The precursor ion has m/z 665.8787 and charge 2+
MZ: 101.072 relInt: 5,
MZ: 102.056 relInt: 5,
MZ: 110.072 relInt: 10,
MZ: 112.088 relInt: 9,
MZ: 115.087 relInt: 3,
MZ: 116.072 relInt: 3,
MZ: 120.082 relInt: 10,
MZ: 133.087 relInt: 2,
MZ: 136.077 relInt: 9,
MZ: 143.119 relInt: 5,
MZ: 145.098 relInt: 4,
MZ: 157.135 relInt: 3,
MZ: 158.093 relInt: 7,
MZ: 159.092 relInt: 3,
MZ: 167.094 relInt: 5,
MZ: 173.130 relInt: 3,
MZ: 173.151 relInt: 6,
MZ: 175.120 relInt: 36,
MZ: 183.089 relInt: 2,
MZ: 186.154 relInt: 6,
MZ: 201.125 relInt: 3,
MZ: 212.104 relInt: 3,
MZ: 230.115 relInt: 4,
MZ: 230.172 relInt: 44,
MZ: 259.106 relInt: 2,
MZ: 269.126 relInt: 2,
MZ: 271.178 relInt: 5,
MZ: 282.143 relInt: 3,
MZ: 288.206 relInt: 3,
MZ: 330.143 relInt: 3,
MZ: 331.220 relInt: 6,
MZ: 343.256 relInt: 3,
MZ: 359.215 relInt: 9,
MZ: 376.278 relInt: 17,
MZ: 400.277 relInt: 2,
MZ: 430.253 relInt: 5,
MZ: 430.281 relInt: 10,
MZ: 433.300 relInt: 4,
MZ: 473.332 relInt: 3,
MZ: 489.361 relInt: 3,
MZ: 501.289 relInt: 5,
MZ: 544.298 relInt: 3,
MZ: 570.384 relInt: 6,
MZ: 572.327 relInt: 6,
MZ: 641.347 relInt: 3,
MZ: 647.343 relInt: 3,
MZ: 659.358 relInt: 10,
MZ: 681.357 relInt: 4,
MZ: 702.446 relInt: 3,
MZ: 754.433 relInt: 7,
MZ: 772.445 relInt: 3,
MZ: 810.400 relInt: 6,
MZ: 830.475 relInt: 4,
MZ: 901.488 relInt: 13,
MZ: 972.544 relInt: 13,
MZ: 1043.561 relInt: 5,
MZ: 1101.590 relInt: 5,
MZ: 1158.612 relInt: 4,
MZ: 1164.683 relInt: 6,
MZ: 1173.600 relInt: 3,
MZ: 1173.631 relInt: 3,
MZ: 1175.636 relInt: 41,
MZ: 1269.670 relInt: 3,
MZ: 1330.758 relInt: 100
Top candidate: [TMT6plex]-EAAASIEAAIR
How sure: 99%
Formula: C54[13C]4H100N15[15N]O19 | Calculated monoisotopic mass: 1329.7455 Da | Precursor mass error: -2.0 ppm | Intensity explained: 59% | Bonds covered: 9 of 10 | Species: Cupriavidus necator | Neutral mass: 1329.743 Da | Order not fixed by the main ion series: none
Identified fragments: imm. E 102.056, imm. R-NH3 112.088, y1-NH3+ 158.093, y1+ 175.120, int. AAS-H2O 212.104, int. AAS 230.115, cleaved tag 230.172, y2-NH3+ 271.178, y2+ 288.206, a1+ 331.220, b1+ 359.215, b2+ 430.253, y4+ 430.281, b3+ 501.289, b4+ 572.327, b5-H2O+ 641.347, b5+ 659.358, b6-H2O+ 754.433, b6+ 772.445, y8+ 830.475, b7+ 901.488, y10+ 972.544, b9+ 1043.561, parent+ 1330.758

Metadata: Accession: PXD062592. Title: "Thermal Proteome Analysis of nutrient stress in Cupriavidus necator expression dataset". Derived from Cupriavidus necator H16. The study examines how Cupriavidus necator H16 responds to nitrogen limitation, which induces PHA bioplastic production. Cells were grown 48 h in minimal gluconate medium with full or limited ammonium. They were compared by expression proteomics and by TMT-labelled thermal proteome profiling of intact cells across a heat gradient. The sample: strain: H16; material: cells. Protease used: trypsin. Run on Q Exactive. The software merged each recognised isotope cluster into one peak at charge 1.